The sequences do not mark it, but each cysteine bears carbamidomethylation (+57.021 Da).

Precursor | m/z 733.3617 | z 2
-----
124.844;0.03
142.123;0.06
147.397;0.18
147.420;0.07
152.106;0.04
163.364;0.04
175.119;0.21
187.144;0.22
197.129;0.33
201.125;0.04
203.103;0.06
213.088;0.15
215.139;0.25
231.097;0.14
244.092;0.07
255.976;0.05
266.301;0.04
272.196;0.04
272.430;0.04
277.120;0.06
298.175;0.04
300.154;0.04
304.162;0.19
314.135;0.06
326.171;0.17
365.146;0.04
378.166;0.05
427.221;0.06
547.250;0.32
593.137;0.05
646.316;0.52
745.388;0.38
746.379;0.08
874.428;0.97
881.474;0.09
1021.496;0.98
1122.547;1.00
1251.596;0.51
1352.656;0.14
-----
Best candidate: LTETFEVVNEER (secure, 99%)
Modified residues: none
Species: Trichoplusia ni
Observed mass: 1464.709 Da
Peak assignments:
| m/z | ion |
|---|---|
| 175.119 | y1 |
| 187.144 | a2 |
| 197.129 | b2-H2O |
| 203.103 | int TE-CO |
| 213.088 | int TE-H2O |
| 215.139 | b2 |
| 231.097 | int TE |
| 244.092 | int NE |
| 277.120 | int FE |
| 304.162 | y2 |
| 326.171 | b3-H2O |
| 378.166 | int ETF |
| 427.221 | b4-H2O |
| 547.250 | y4 |
| 646.316 | y5 |
| 745.388 | y6 |
| 874.428 | y7 |
| 1021.496 | y8 |
| 1122.547 | y9 |
| 1251.596 | y10 |
| 1352.656 | y11 |

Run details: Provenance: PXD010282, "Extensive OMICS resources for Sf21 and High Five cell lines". Species in the dataset: Spodoptera frugiperda and Trichoplusia ni. Recorded for this sample: strain: High Five; material: cells; extract: tryptic peptides, high pH reversed-phase prefractionated; method: MaxQuant Andromeda peak list, HCD FTMS. The peptides result from digestion with trypsin. Fragment m/z values are singly charged equivalents where a charge could be assigned, and as recorded otherwise.